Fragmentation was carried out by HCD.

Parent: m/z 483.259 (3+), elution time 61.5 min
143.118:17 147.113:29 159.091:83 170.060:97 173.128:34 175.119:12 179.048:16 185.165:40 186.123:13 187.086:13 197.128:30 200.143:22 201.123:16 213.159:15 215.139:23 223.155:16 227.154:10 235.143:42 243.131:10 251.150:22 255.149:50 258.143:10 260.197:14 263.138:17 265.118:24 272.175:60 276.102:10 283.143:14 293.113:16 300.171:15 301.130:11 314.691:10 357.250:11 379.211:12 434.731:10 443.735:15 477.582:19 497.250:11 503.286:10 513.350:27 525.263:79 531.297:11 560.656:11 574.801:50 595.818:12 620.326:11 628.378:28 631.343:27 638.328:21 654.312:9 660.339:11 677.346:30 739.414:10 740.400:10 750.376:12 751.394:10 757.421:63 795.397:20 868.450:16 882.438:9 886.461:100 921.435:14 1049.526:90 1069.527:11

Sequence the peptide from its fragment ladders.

At charge 3+, a precursor m/z of 483.259 gives a neutral mass of 1446.755 Da.

y fragments, read from the C-terminus, starting with one water and one proton (19.018):
y1 147.113: +128.095 = K
y2 260.197: +113.084 = L/I
y3 357.250: +97.053 = P
y4 513.350: +156.100 = R
y5 628.378: +115.028 = D
y6 757.421: +129.043 = a gap consistent with E
y7 886.461: +129.040 = E
y8 1049.526: +163.065 = Y
Gap between the last y ion and the whole peptide (MH+): 398.24 = a gap, not read here

What the steps support is [398.24]YE[129.043]DRPLK; they leave the rest open. L is written for L/I.

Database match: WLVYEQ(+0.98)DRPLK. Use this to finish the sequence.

WLV weighs 398.232, for the gap of 398.24.
Q(+0.98) weighs 129.043, for the gap of 129.043.
Peptide mass: 1446.751 Da (calculated).

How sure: 0.99
Ions assigned:
147.113 y1
159.091 immonium W
185.165 internal LV-CO
213.159 internal LV
235.143 internal VY-CO
260.197 y2
263.138 internal VY
265.118 internal YE-CO
272.175 a2
293.113 internal YE
300.171 b2
314.691 y5 2+
357.250 y3
379.211 y6 2+
434.731 y7-H2O 2+
443.735 y7 2+
477.582 parent-NH3 3+
513.350 y4
525.263 y8 2+
574.801 y9 2+
628.378 y5
631.343 y10 2+
739.414 y6-H2O
740.400 y6-NH3
757.421 y6
868.450 y7-H2O
886.461 y7
1049.526 y8